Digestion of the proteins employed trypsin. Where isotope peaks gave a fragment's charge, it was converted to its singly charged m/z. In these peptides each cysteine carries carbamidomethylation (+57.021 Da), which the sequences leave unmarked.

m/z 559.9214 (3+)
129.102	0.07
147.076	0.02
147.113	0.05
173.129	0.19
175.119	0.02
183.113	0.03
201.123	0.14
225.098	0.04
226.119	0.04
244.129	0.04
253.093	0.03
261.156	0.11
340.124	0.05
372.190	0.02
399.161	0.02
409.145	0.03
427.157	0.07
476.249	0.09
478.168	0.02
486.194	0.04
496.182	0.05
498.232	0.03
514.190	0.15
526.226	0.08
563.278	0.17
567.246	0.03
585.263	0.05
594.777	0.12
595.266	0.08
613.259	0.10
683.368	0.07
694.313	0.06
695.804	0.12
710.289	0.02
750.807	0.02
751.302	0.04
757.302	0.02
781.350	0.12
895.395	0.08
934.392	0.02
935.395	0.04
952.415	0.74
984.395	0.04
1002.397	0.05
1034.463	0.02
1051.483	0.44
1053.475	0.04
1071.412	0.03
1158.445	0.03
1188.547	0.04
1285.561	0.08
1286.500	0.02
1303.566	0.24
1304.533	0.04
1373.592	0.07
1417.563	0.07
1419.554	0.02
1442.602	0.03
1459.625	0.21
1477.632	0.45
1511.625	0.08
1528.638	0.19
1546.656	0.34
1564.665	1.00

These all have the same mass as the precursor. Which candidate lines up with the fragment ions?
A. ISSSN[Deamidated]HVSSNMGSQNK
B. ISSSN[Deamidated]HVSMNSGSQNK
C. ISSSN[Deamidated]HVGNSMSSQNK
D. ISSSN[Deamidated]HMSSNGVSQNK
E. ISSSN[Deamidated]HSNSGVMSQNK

Answer: C

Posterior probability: 95%
Peak labels: 1564.665 = y15, 952.415 = y9, 1477.632 = y14, 1051.483 = y10, 1546.656 = y15-H2O, 1303.566 = y12, 1459.625 = y14-H2O, 173.129 = a2, 563.278 = y5, 201.123 = b2, 594.777 = y11^2+, 695.804 = y13^2+, 781.350 = y7, 261.156 = y2, 476.249 = y4, 895.395 = y8, 1285.561 = y12-H2O, 427.157 = internal SSN[Deamidated]H, 129.102 = y1-H2O, 694.313 = y6, 147.113 = y1, 340.124 = internal SN[Deamidated]H, 1188.547 = y11, 225.098 = internal N[Deamidated]H-CO, 935.395 = y9-NH3, 244.129 = y2-NH3, 253.093 = internal N[Deamidated]H, 183.113 = b2-H2O, 1034.463 = y10-NH3, 372.190 = y3-NH3